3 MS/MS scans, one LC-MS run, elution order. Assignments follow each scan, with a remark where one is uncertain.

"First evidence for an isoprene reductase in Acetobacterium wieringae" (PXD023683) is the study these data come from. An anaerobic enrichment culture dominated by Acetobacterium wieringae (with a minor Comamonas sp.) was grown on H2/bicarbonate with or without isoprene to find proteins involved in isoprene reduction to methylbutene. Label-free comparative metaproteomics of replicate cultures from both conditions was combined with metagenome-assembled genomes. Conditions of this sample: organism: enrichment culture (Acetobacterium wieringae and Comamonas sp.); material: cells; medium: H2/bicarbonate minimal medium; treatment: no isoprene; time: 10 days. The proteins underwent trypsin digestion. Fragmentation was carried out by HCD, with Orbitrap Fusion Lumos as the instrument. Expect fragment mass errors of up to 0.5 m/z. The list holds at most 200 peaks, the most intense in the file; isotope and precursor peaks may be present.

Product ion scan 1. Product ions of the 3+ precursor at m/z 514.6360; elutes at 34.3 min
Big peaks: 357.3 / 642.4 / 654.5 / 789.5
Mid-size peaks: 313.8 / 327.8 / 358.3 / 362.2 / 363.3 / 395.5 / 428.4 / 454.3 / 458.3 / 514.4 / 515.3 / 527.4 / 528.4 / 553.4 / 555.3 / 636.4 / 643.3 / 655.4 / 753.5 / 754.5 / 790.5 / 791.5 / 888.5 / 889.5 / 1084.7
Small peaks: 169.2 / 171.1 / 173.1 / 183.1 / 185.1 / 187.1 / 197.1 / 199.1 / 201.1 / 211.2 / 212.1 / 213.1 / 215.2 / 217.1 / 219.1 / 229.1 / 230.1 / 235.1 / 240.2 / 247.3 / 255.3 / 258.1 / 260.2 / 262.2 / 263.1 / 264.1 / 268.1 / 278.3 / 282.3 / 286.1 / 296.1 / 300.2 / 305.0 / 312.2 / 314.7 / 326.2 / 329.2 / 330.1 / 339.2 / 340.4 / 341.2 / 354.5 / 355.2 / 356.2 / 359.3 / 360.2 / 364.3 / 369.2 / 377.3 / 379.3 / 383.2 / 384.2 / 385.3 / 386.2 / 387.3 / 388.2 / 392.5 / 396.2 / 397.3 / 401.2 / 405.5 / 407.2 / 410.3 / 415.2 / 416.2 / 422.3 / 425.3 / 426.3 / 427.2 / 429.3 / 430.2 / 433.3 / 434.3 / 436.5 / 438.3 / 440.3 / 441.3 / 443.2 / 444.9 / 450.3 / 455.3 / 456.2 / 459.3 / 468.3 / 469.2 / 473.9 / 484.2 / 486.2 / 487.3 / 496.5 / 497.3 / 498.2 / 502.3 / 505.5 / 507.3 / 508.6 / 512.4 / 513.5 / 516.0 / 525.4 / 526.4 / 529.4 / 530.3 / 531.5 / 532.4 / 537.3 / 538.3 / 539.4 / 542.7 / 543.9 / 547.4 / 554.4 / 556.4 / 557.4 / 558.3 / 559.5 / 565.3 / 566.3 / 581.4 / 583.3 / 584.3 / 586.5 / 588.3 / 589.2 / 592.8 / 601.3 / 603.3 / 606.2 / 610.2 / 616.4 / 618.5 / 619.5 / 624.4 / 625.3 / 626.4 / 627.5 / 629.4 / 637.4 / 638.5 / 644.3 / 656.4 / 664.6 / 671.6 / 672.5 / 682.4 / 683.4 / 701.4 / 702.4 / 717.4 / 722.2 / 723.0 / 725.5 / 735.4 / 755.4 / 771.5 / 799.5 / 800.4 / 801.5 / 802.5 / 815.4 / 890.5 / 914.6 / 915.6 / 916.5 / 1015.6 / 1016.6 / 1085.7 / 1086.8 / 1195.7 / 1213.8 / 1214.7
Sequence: VTKEPVVFDVAPLK (toss-up); else VTKEPVVFDVAPIK (toss-up)
Peaks accounted for (first sequence):
- y(7), 789.5
- y(6), 642.4
- b(6), 654.5
- y(3), 357.3
- y(7) iso1, 790.5
- y(5), 527.4
- y(4), 428.4
- y(6) iso1, 643.3
- b(7), 753.5
- y(8), 888.5
- b(6) iso1, 655.4
- b(5), 555.3
- b(4), 458.3
- y(7)++, 395.5
- y(8) iso1, 889.5
- y(5) iso1, 528.4
- y(10), 1084.7
- y(3) iso1, 358.3
- b(6)-H2O, 636.4
- b(7) iso1, 754.5
- b(6)++, 327.8
- b(5) iso1, 556.4
- y(4) iso1, 429.3
- y(10) iso1, 1085.7
- b(5)++, 278.3
- b(9), 1015.6
- b(2), 201.1
- b(4) iso1, 459.3
- y(11), 1213.8
- y(2), 260.2
- b(9) iso1, 1016.6
- y(11) iso1, 1214.7

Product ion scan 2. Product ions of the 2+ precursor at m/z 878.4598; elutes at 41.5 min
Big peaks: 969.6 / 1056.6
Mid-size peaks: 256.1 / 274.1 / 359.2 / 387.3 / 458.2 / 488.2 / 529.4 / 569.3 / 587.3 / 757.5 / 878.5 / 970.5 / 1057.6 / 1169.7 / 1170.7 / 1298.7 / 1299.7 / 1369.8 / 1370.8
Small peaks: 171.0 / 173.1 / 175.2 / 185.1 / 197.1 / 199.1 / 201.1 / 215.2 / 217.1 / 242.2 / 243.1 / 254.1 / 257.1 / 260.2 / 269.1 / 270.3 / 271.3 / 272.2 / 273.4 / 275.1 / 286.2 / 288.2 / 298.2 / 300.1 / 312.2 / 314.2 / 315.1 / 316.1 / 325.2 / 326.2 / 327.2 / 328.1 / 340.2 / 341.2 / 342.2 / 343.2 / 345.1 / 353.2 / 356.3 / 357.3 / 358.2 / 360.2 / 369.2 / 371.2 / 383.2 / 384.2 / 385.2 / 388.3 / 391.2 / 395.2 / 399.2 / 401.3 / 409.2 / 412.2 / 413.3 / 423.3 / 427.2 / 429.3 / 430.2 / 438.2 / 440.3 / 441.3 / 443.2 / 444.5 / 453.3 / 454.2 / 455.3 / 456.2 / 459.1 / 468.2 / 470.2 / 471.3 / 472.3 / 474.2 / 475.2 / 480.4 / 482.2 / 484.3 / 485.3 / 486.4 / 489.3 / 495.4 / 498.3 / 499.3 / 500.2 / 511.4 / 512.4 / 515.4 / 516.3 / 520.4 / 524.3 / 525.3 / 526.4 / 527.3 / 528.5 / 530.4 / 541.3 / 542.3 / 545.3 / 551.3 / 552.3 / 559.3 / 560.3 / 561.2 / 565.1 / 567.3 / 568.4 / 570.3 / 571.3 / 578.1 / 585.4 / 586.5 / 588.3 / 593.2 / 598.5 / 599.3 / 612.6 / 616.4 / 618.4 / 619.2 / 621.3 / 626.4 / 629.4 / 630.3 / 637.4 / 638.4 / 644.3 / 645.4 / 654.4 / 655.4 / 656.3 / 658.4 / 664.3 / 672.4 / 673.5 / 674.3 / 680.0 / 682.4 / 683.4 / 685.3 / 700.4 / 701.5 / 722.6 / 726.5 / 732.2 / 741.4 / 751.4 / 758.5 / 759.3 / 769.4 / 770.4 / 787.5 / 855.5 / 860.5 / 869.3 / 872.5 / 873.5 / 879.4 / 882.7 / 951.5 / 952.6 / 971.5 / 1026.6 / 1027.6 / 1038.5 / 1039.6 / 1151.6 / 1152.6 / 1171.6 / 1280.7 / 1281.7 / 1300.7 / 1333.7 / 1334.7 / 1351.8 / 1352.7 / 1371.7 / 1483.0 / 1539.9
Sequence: DTGLAEISPDLDQILR (near certain)
Modified residues: none | Precursor error: +0.0 ppm | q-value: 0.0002
Peaks accounted for:
- y(9), 1056.6
- y(8), 969.6
- y(10), 1169.7
- y(9) iso1, 1057.6
- y(12), 1369.8
- y(11), 1298.7
- y(8) iso1, 970.5
- y(12) iso1, 1370.8
- b(3)-H2O, 256.1
- y(10) iso1, 1170.7
- y(11) iso1, 1299.7
- b(6), 587.3
- y(4), 529.4
- y(6), 757.5
- b(3), 274.1
- a(4), 359.2
- b(5), 458.2
- b(4), 387.3
- b(6)-H2O, 569.3
- b(6) iso1, 588.3
- y(11)-H2O, 1280.7
- a(6), 559.3
- y(7), 872.5
- b(7)-H2O, 682.4
- b(7), 700.4
- y(5), 644.3
- y(6) iso1, 758.5
- b(8)-H2O, 769.4
- b(5)-H2O, 440.3
- y(3), 401.3
- b(2)-H2O, 199.1
- y(8)++, 485.3
- y(1), 175.2
- b(2), 217.1
- a(5), 430.2
- y(9)-H2O, 1038.5
- b(4)-H2O, 369.2
- y(4) iso1, 530.4
- b(5) iso1, 459.1
- y(2), 288.2
- a(7), 672.4
- y(8)-NH3, 952.6
- y(12)-H2O, 1351.8
- y(7)-NH3, 855.5
- y(4)-NH3, 512.4
- b(6)-H2O iso1, 570.3
- b(7) iso1, 701.5
- b(4) iso1, 388.3
- y(7) iso1, 873.5
- y(5) iso1, 645.4
- b(7)-H2O iso1, 683.4
- b(8)-H2O iso1, 770.4

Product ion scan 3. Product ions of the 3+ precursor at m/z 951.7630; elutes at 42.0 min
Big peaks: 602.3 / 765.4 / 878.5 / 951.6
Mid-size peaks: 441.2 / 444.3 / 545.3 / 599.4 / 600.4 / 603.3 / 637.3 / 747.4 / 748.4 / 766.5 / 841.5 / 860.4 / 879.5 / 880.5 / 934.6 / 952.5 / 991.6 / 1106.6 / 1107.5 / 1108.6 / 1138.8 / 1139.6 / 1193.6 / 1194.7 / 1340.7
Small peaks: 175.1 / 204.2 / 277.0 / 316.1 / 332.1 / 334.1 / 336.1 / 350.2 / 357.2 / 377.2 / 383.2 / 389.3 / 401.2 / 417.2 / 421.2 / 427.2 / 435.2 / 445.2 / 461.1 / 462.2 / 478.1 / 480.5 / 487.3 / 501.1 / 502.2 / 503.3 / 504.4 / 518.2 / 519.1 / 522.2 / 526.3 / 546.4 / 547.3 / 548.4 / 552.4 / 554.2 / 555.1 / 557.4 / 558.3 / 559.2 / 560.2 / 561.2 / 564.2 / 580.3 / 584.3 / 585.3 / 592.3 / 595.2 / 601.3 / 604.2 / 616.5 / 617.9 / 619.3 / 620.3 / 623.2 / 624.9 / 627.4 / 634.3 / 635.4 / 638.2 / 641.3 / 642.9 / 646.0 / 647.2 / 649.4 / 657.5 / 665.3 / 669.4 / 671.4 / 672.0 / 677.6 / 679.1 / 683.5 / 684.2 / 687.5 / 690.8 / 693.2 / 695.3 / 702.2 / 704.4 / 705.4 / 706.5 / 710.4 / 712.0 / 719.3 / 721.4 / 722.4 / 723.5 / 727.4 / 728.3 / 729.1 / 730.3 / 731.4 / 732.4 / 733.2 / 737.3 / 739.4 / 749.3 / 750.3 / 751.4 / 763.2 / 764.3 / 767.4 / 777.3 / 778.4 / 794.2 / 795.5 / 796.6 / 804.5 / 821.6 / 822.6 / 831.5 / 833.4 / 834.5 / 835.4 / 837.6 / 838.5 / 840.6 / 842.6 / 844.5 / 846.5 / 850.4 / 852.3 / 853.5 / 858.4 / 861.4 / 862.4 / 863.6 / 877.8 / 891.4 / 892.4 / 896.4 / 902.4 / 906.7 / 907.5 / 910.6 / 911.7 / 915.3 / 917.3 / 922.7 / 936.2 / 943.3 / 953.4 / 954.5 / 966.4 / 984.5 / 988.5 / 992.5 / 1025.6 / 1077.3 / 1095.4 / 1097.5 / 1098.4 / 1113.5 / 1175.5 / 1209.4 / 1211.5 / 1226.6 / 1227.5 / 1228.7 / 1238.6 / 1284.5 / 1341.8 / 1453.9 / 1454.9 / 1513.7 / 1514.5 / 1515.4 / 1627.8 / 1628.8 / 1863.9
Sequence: TSMSDGWGGSM(ox)IGTEFSDILYGTPTAR (very likely); else TSM(ox)SDGWGGSMIGTEFSDILYGTPTAR (long shot)
Modified residues: oxidation on M11 | Precursor error: +1.4 ppm | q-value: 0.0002
Peaks accounted for (first sequence):
- y(7), 765.4
- y(6), 602.3
- y(8), 878.5
- y(7) iso1, 766.5
- y(4), 444.3
- y(8) iso1, 879.5
- y(11), 1193.6
- y(6) iso1, 603.3
- y(11) iso1, 1194.7
- y(7)-H2O or b(7)-H2O, 747.4
- y(5), 545.3
- y(9), 991.6
- y(12), 1340.7
- y(10), 1106.6
- b(12), 1226.6
- y(4) iso1, 445.2
- y(6)-H2O, 584.3
- y(12) iso1, 1341.8
- y(5) iso1, 546.4
- b(11), 1113.5
- y(9) iso1, 992.5
- b(6)-H2O, 561.2
- b(10), 966.4
- b(5), 522.2
- b(11)-H2O, 1095.4
- y(15), 1627.8
- b(12) iso1, 1227.5
- y(1), 175.1